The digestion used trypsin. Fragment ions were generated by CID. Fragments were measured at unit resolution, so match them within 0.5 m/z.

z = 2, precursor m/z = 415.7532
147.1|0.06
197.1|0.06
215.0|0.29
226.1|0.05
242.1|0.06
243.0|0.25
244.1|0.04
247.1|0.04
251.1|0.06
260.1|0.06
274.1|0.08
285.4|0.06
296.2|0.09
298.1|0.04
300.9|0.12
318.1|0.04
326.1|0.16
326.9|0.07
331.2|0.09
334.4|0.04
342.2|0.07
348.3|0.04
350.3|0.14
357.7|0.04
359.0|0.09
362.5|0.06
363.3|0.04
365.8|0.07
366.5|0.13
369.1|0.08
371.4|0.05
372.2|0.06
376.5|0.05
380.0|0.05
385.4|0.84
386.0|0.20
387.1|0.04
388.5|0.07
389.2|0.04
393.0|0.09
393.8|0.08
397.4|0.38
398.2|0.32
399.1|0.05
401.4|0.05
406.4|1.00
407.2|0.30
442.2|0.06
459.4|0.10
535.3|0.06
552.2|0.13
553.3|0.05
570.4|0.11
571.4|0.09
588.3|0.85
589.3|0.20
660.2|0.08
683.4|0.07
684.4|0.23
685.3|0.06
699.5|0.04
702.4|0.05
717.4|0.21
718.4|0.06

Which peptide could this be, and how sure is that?
ELTNLIK
Match confidence: fairly high, 85%

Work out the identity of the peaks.
406.4 [precursor-H2O++], 588.3 [y5], 215.0 [a2], 243.0 [b2], 684.4 [b6], 589.3 [y5 isotope], 326.1 [b3-H2O], 570.4 [y5-H2O], 683.4 [y6-H2O], 685.3 [b6 isotope], 260.1 [y2], 147.1 [y1]

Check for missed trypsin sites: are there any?
Count: 0.